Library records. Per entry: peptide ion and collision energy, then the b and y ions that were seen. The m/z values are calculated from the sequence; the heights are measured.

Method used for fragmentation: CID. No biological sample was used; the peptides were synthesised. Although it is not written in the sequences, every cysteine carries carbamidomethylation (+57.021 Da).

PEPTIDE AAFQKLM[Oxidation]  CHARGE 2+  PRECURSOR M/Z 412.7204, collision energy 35
<pre>
143.081 <5> (b2)
166.053 <10> (y1)
279.137 <3> (y2)
290.150 <5> (b3)
341.683 <100> (y5++)
377.202 <6> (y6++)
407.232 <9> (y3)
535.291 <19> (y4)
546.303 <2> (b5)
659.388 <17> (b6)
682.359 <23> (y5)
</pre>

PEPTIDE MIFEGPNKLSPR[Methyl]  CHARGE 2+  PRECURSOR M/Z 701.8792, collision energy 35
<pre>
245.132 <9> (b2)
286.187 <7> (y2)
373.219 <15> (y3)
392.200 <9> (b3)
413.251 <3> (y7++)
441.761 <33> (y8++)
459.231 <1> (b8++)
486.303 <17> (y4)
506.283 <11> (y9++)
515.773 <4> (b9++)
521.243 <9> (b4)
559.289 <3> (b10++)
578.264 <4> (b5)
579.817 <100> (y10++)
607.816 <3> (b11++)
614.398 <9> (y5)
636.359 <15> (y11++)
675.317 <4> (b6)
728.441 <3> (y6)
789.360 <1> (b7)
825.494 <33> (y7)
882.516 <69> (y8)
917.455 <3> (b8)
1011.558 <20> (y9)
1030.539 <11> (b9)
1117.571 <10> (b10)
1158.627 <20> (y10)
1214.624 <2> (b11)
</pre>

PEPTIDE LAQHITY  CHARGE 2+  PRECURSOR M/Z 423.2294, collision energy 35
<pre>
182.081 <60> (y1)
185.128 <17> (b2)
283.129 <23> (y2)
313.187 <2> (b3)
332.692 <19> (b6++)
366.687 <2> (y6++)
396.213 <4> (y3)
450.246 <7> (b4)
533.272 <7> (y4)
563.330 <26> (b5)
661.330 <31> (y5)
664.378 <100> (b6)
732.367 <17> (y6)
</pre>

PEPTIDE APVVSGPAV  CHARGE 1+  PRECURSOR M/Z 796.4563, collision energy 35
<pre>
268.166 <11> (b3)
286.176 <26> (y3)
343.198 <17> (y4)
367.234 <31> (b4)
430.230 <65> (y5)
454.266 <45> (b5)
511.287 <83> (b6)
529.298 <75> (y6)
608.340 <9> (b7)
628.366 <9> (y7)
679.377 <100> (b8)
725.419 <8> (y8)
</pre>

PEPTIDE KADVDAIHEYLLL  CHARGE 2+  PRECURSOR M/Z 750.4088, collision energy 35
<pre>
245.186 <1> (y2)
490.246 <5> (b9++)
521.333 <1> (y4)
529.262 <2> (b5)
571.777 <23> (b10++)
600.299 <2> (b6)
628.320 <68> (b11++)
650.376 <1> (y5)
684.862 <100> (b12++)
686.361 <4> (y12++)
713.383 <8> (b7)
787.435 <6> (y6)
850.442 <4> (b8)
900.519 <1> (y7)
971.556 <2> (y8)
979.484 <3> (b9)
1086.583 <1> (y9)
1142.548 <4> (b10)
1185.651 <1> (y10)
1255.632 <5> (b11)
</pre>

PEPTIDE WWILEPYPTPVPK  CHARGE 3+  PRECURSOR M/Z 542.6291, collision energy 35
<pre>
244.166 <18> (y2)
319.697 <22> (y6++)
373.166 <62> (b2)
449.755 <12> (y8++)
486.250 <45> (b3)
514.277 <25> (y9++)
570.819 <8> (y10++)
599.334 <20> (b4)
627.361 <5> (y11++)
638.387 <48> (y6)
720.400 <80> (y12++)
728.377 <100> (b5)
825.429 <95> (b6)
988.493 <43> (b7)
</pre>

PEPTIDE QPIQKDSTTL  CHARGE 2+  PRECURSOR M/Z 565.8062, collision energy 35
<pre>
226.119 <2> (b2)
233.150 <51> (y2)
334.197 <5> (y3)
339.203 <12> (b3)
355.695 <5> (b6++)
396.709 <12> (y7++)
421.229 <7> (y4)
453.251 <72> (y8++)
500.259 <21> (b9++)
501.777 <5> (y9++)
536.256 <21> (y5)
664.351 <100> (y6)
792.410 <67> (y7)
905.494 <14> (y8)
</pre>

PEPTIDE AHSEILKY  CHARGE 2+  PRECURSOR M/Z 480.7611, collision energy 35
<pre>
182.081 <21> (y1)
209.103 <57> (b2)
268.676 <1> (y4++)
296.135 <7> (b3)
310.176 <23> (y2)
326.177 <1> (b6++)
333.197 <2> (y5++)
376.713 <3> (y6++)
390.224 <15> (b7++)
423.260 <10> (y3)
425.178 <8> (b4)
445.243 <36> (y7++)
536.344 <6> (y4)
538.262 <24> (b5)
651.346 <100> (b6)
665.387 <11> (y5)
752.419 <79> (y6)
779.441 <28> (b7)
</pre>

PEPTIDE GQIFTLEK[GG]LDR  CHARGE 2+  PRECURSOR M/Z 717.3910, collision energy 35
<pre>
290.146 <26> (y2)
299.171 <23> (b3)
403.230 <27> (y3)
444.251 <2> (y6++)
446.240 <8> (b4)
494.775 <10> (y7++)
547.287 <9> (b5)
568.309 <30> (y8++)
624.851 <50> (y9++)
645.368 <54> (y4)
660.372 <60> (b6)
688.880 <8> (y10++)
774.410 <90> (y5)
789.414 <12> (b7)
887.495 <63> (y6)
988.542 <100> (y7)
1031.552 <19> (b8)
1135.611 <93> (y8)
1144.636 <27> (b9)
1248.695 <17> (y9)
1259.663 <17> (b10)
</pre>